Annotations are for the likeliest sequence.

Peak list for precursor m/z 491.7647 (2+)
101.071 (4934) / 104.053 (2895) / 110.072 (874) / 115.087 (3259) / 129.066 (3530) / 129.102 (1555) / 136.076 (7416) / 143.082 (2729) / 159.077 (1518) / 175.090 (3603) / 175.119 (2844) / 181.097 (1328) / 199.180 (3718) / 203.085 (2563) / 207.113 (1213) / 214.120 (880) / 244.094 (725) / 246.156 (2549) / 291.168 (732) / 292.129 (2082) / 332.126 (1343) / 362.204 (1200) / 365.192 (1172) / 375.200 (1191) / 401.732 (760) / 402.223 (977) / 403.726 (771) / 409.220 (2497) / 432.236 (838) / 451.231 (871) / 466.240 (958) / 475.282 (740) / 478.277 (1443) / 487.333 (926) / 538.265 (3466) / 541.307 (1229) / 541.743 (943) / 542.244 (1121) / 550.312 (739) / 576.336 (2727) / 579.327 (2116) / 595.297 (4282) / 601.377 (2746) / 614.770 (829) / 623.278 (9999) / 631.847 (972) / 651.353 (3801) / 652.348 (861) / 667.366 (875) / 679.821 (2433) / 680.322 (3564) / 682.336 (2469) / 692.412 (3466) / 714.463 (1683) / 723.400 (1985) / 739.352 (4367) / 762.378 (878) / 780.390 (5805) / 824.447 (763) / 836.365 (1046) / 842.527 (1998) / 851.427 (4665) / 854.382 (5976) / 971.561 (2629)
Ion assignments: 129.102 (y1-H2O), 159.077 (b2), 291.168 (y3), 362.204 (y4), 403.726 (y8-H2O²⁺), 432.236 (y9-H2O²⁺), 475.282 (y5), 576.336 (y6), 723.400 (y7), 824.447 (y8)
Putative IDs:
1) TGTFTLASGK (0.90)
Molecular formula: C43H71N11O15
Calculated mass: 981.5131 Da
Matched intensity: 9%
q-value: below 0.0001
Protein: Orotate phosphoribosyltransferase (pyrE, B2UPP1)
Position in protein: 19-28
Probably mixed in: GADGSWYAR, charge 2, m/z 491.72; its peaks: 129.066 (b2), 175.119 (y1), 244.094 (b3), 246.156 (y2), 409.220 (y3), 595.297 (y4), 682.336 (y5), 739.352 (y6), 854.382 (y7)

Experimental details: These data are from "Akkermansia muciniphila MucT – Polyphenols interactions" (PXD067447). Sample species: Akkermansia muciniphila ATCC BAA-835. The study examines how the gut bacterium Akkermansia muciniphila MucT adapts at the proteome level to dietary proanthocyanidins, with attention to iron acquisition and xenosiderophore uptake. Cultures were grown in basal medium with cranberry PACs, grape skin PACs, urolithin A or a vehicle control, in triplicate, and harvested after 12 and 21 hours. Sample conditions: strain: MucT (ATCC BAA-835); material: cells; medium: basal medium; treatment: vehicle control; time: 21 h. Digestion was done with trypsin. Run on Orbitrap Exploris 480, fragmented with HCD.